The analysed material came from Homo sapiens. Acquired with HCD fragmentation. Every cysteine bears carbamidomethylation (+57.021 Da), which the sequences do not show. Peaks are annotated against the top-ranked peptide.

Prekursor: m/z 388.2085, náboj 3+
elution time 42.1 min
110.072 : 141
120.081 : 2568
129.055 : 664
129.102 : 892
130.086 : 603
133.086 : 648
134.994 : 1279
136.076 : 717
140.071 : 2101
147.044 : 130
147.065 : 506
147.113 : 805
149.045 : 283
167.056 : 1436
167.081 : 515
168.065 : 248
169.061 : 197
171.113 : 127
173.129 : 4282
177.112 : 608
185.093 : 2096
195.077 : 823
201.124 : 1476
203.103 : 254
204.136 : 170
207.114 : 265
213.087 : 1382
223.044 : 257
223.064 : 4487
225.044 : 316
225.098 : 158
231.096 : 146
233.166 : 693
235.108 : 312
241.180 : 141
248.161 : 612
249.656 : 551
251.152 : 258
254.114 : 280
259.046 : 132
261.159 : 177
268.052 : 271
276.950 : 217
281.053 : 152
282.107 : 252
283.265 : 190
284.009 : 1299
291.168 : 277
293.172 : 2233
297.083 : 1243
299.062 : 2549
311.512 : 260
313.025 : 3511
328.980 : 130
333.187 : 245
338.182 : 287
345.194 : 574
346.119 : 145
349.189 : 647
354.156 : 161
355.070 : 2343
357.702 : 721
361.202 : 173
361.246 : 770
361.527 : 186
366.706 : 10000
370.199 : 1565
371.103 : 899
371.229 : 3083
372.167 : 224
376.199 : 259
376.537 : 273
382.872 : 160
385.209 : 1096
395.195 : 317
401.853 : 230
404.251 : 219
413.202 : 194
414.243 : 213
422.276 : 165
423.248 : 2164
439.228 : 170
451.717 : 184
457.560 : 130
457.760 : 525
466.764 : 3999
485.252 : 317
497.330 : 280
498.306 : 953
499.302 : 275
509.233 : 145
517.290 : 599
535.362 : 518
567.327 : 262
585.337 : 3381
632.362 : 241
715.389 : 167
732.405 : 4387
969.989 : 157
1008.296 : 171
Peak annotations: {"147.113": "y1", "248.161": "y2", "361.246": "y3", "498.306": "y4", "249.656": "y4²⁺", "585.337": "y5", "293.172": "y5²⁺", "732.405": "y6", "366.706": "y6²⁺", "423.248": "y7²⁺", "466.764": "y8²⁺", "311.512": "y8³⁺", "517.290": "y9²⁺", "345.194": "y9³⁺", "231.096": "b2", "129.102": "y1-H2O", "130.086": "y1-NH3", "567.327": "y5-H2O", "357.702": "y6-H2O²⁺", "414.243": "y7-H2O²⁺", "457.760": "y8-H2O²⁺", "213.087": "b2-H2O", "413.202": "b4-H2O", "203.103": "a2", "173.129": "SL-CO internal", "201.124": "SL internal", "207.114": "FS-CO internal", "225.098": "SH internal", "233.166": "LF-CO internal", "235.108": "FS internal", "251.152": "HL internal", "261.159": "LF internal", "338.182": "SHL internal", "354.156": "FSH-H2O internal", "372.167": "FSH internal", "439.228": "SHLT internal", "485.252": "LFSH internal", "110.072": "immonium H", "120.081": "immonium F"}
Best candidate: ETSLFSHLTK (confidence 0.99)
Modified residues: none
Formula: C52H83N13O17
Matched intensity: 53%
Precursor neutral mass: 1161.604 Da